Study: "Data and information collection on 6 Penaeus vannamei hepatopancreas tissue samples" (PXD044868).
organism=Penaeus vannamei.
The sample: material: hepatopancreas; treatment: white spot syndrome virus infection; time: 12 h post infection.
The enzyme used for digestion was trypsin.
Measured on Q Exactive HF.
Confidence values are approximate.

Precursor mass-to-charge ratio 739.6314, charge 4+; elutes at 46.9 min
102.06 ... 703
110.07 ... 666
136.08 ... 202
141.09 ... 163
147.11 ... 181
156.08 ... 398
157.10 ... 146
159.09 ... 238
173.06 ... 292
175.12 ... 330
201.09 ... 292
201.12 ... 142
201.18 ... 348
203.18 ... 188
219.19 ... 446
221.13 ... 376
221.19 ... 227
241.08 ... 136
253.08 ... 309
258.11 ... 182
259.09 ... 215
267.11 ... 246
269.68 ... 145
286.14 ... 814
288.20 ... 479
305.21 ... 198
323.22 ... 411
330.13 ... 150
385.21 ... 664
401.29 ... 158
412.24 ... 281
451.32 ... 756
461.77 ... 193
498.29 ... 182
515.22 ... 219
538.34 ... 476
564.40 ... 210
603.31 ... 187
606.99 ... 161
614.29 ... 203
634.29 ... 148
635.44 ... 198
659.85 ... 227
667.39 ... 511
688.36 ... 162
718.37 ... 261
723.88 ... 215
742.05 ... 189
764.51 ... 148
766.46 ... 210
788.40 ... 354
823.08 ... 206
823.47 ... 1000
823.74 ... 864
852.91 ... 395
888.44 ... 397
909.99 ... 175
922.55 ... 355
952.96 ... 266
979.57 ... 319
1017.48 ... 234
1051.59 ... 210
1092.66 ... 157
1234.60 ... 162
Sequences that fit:
1) [iTRAQ8plex]-TFEHVASEIGAEEAEEVGVEHLLR (prob. 99%)
Chemical formula: C122[13C]7H203N34[15N]O44
Precursor error: +1.2 ppm
Explained intensity: 51%
Order not shown by the fragments: T1-E8
Peak labels: {"102.06": "Imm-E", "110.07": "Imm-H", "175.12": "y1", "258.11": "internal-GAE", "269.68": "y4²⁺", "286.14": "internal-EVG", "288.20": "y2", "330.13": "internal-AEE", "385.21": "internal-EVGV", "401.29": "y3", "412.24": "y7²⁺", "461.77": "y8²⁺", "538.34": "y4", "603.31": "b8²⁺", "659.85": "b9²⁺", "667.39": "y5", "688.36": "b10²⁺", "723.88": "b11²⁺", "766.46": "y6", "788.40": "b12²⁺", "823.47": "y7", "852.91": "b13²⁺", "888.44": "b14²⁺", "922.55": "y8", "952.96": "b15²⁺", "1017.48": "b16²⁺", "1051.59": "y9"}